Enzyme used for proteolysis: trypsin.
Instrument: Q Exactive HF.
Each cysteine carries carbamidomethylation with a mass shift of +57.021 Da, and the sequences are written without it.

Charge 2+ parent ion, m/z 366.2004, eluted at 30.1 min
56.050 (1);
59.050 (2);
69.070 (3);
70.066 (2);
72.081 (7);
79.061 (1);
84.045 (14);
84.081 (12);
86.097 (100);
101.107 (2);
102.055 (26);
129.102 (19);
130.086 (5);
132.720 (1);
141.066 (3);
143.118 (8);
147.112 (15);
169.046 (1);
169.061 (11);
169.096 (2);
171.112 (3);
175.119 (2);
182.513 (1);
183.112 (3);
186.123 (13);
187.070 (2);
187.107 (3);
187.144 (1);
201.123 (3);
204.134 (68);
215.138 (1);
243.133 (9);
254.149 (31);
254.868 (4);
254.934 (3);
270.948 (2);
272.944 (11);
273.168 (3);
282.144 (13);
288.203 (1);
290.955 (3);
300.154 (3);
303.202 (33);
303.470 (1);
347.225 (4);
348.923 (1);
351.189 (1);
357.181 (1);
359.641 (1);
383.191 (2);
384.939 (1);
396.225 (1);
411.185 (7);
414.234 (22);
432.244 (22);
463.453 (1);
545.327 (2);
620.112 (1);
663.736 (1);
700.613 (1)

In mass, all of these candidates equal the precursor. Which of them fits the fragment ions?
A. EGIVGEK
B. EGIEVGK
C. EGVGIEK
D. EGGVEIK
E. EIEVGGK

Answer: B
Matched ions (b and y): 6 for A, 8 for B, 4 for C, 4 for D and 3 for E.

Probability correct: 99%
Identified fragments: 147.112: y1 +K; 204.134: y2 +G; 303.202: y3 +V; 432.244: y4 +E; 545.327: y5 +I; 273.168: y5 2+; 187.070: b2 +EG; 300.154: b3 +I; 129.102: y1-H2O; 130.086: y1-NH3; 186.123: y2-H2O; 187.107: y2-NH3; 414.234: y4-H2O; 169.061: b2-H2O; 282.144: b3-H2O; 411.185: b4-H2O; 102.055: a1; 143.118: internal GI-CO; 171.112: internal GI; 215.138: internal IE-CO; 243.133: internal IE; 72.081: Imm-V; 84.045: Imm-E-H2O; 84.081: Imm-K-NH3; 86.097: Imm-L/I; 101.107: Imm-K